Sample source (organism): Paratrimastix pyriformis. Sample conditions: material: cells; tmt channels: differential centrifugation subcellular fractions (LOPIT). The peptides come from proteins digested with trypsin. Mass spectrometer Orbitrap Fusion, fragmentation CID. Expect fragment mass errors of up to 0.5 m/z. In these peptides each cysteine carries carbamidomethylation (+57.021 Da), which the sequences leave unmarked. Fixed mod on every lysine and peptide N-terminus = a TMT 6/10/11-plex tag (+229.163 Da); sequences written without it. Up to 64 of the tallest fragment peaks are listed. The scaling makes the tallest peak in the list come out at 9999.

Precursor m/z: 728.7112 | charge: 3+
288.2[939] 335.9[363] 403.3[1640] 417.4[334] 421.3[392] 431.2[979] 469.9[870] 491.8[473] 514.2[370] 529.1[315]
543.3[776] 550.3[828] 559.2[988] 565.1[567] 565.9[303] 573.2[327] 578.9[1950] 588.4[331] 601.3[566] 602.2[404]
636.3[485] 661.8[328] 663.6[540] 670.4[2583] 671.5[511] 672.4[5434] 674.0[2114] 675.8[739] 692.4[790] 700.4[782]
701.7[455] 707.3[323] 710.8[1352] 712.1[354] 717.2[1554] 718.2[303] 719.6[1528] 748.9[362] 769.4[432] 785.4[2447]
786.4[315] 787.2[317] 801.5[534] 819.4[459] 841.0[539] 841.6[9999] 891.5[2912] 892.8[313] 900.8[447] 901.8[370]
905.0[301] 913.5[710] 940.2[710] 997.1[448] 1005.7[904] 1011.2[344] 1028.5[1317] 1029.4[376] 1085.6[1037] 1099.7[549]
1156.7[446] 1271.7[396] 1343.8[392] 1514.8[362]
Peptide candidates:
* SFTYLPFADQDPAVDIR (prob. 99%)
Chemical formula: C98[13C]4H151N22[15N]O30; Monoisotopic mass: 2183.1102 Da; Error: +0.7 ppm; Backbone bonds with an ion: 11 of 16; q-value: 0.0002; Protein match: TmcB/TmcC TPR repeats domain-containing protein (PAPYR_6521, A0ABQ8UM52); Position in protein: 1408-1424; Taxon: Paratrimastix pyriformis; Measured neutral mass: 2183.112 Da; Residues whose order the peaks leave open: S1-L5, A13-V14
Fragment annotation:
- y2, 288.2
- y6(2+), 335.9
- y3, 403.3
- b6(2+), 469.9
- y10(2+), 550.3
- y5, 573.2
- b8(2+), 578.9
- b9(2+), 636.3
- y6, 670.4
- y6 13C, 671.5
- y12(2+), 672.4
- b11-H2O(2+), 748.9
- y7, 785.4
- y7 13C, 786.4
- y14-H2O(2+), 801.5
- b13(2+) or b5, 841.6
- b14(2+), 891.5
- y8, 913.5
- b16(2+), 1005.7
- y9, 1028.5
- y9 13C, 1029.4
- b7, 1085.6
- y10, 1099.7
- b8, 1156.7
- b9, 1271.7
- b11, 1514.8